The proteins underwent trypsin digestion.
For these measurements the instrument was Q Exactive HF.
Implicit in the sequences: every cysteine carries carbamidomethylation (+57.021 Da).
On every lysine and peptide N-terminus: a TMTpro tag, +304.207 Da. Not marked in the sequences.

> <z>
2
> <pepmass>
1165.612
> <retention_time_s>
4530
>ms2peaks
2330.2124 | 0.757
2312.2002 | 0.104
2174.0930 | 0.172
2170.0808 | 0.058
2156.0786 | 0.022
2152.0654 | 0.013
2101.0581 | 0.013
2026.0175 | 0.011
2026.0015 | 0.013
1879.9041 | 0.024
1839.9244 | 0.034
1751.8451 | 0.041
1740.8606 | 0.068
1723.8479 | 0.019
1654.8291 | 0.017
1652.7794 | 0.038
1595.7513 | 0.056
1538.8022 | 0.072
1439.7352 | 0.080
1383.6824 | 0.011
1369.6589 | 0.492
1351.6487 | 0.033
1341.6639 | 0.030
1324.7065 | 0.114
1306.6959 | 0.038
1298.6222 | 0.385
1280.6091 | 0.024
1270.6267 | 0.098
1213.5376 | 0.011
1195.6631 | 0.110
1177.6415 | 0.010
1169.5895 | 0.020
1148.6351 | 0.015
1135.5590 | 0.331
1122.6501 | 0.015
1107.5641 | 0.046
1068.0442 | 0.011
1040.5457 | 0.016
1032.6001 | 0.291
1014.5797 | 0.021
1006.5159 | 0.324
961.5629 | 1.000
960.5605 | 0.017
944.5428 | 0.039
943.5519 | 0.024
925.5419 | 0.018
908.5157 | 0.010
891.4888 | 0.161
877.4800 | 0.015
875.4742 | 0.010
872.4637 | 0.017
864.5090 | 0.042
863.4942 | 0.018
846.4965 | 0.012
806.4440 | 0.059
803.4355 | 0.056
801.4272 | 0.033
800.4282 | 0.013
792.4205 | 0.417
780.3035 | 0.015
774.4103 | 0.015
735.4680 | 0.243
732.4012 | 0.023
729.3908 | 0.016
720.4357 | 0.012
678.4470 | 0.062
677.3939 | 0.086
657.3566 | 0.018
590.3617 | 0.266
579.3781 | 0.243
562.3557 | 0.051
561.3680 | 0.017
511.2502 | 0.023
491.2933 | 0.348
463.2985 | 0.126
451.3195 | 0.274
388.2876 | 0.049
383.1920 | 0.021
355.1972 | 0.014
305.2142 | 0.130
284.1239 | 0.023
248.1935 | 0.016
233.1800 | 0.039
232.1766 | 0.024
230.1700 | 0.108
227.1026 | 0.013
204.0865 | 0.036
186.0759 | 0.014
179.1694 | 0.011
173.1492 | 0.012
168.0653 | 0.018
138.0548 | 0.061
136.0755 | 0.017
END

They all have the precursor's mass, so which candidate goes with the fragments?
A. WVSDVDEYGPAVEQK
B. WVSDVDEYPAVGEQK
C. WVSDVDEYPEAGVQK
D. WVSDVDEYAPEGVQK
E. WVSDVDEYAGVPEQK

D: WVSDVDEYAPEGVQK. b and y ions with a match: 19 for A, 20 for B, 23 for C, 26 for D and 21 for E.

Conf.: 0.99
Peak labels:
  136.08 immonium Y
  227.10 int. PE
  284.12 int. PEG
  305.21 cleaved tag
  383.19 int. PEGV
  451.32 y1
  463.30 a1
  491.29 b1
  511.25 int. PEGVQ
  561.37 y2-H2O
  562.36 y2-NH3
  579.38 y2
  590.36 b2
  677.39 b3
  678.45 y3
  735.47 y4
  774.41 b4-H2O
  792.42 b4
  846.50 y5-H2O
  863.49 a5
  864.51 y5
  891.49 b5
  943.55 y6-H2O
  944.54 y6-NH3
  961.56 y6
  1006.52 b6
  1032.60 y7
  1107.56 a7
  1135.56 b7
  1195.66 y8
  1270.63 a8
  1280.61 b8-H2O
  1298.62 b8
  1306.70 y9-H2O
  1324.71 y9
  1341.66 a9
  1351.65 b9-H2O
  1369.66 b9
  1439.74 y10
  1538.80 y11
  1595.75 b11
  1652.78 b12
  1723.85 y13-NH3
  1740.86 y13
  1751.85 b13
  1839.92 y14
  1879.90 b14
  2330.21 precursor